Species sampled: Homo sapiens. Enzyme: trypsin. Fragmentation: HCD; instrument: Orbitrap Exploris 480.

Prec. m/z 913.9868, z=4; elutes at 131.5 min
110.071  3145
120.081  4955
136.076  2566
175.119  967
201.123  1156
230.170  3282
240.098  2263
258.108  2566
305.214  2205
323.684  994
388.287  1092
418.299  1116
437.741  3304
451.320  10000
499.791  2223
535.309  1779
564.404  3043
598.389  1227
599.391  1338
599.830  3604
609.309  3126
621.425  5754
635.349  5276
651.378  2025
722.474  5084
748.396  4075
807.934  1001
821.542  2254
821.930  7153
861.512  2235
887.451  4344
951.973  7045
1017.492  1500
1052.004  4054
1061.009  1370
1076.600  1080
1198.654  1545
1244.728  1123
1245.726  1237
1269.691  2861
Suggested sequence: (tmtpro)-QFAPIHAEAPEFMEMSVEQEILVTGIK(tmtpro) (0.99)
Elemental formula: C153[13C]14H264N34[15N]4O48S2 | Bond coverage: 17 of 26 | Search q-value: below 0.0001 | Protein match: ATP synthase F(1) complex subunit beta, mitochondrial (ATP5F1B, P06576)
Fragment annotation:
110.071  3145 <H immonium>
120.081  4955 <F immonium>
136.076  2566 <unassigned>
175.119  967 <unassigned>
201.123  1156 <internal-VT>
230.170  3282 <unassigned>
240.098  2263 <internal-EQ-H2O>
258.108  2566 <internal-EQ>
305.214  2205 <intact tag>
323.684  994 <unassigned>
388.287  1092 <unassigned>
418.299  1116 <unassigned>
437.741  3304 <unassigned>
451.320  10000 <y(1)>
499.791  2223 <b(6)²⁺>
535.309  1779 <b(7)²⁺>
564.404  3043 <y(2)>
598.389  1227 <unassigned>
599.391  1338 <unassigned>
599.830  3604 <b(8)²⁺>
609.309  3126 <unassigned>
621.425  5754 <y(3)>
635.349  5276 <b(9)²⁺>
651.378  2025 <b(3)>
722.474  5084 <y(4)>
748.396  4075 <b(11)²⁺>
807.934  1001 <unassigned>
821.542  2254 <y(5)>
821.930  7153 <b(12)²⁺>
861.512  2235 <b(5)>
887.451  4344 <b(13)²⁺>
951.973  7045 <b(14)²⁺>
1017.492  1500 <b(15)²⁺>
1052.004  4054 <b(16)-H2O²⁺>
1061.009  1370 <b(16)²⁺>
1076.600  1080 <unassigned>
1198.654  1545 <b(8)>
1244.728  1123 <unassigned>
1245.726  1237 <unassigned>
1269.691  2861 <b(9)>